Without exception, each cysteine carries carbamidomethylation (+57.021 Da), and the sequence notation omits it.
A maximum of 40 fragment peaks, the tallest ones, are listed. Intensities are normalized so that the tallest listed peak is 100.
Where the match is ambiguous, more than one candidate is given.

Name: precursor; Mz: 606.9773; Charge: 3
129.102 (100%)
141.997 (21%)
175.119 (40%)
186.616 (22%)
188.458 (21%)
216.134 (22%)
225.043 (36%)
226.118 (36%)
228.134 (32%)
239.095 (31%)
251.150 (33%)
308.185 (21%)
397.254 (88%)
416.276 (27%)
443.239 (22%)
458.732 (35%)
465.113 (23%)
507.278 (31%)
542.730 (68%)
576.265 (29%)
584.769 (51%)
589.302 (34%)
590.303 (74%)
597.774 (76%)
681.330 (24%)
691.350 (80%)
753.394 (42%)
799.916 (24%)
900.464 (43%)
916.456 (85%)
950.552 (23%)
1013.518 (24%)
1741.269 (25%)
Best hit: LSKEAMKDPQTFGNPR
Confidence: 0.90
Modifications: none
Chemical formula: C78H127N23O25S
Theoretical neutral mass: 1817.9094 Da
Backbone bonds with an ion: 6 of 15
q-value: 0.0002
Protein: Choline dehydrogenase (BATR1942_13340, A0ABM5M0C2)
Position in protein: 365-380
Measured neutral mass: 1817.910 Da
Order not fixed by the main ion series: L1-E4, A5-D8, P9-Q10, G13-P15
Fragment annotation: y1 (175.119), y4 (443.239), y8^2+ (458.732), y5 (590.303), y12^2+ (681.330), y6 (691.350), y8 (916.456)

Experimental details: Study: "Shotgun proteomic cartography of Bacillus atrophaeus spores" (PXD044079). The sample analysed here came from Bacillus atrophaeus ATCC 9372. Recorded for this sample: strain: ATCC 9372; material: spores; extract: SDS-PAGE single band, trypsin digest. enzyme=trypsin. The peptides were measured on Q Exactive HF.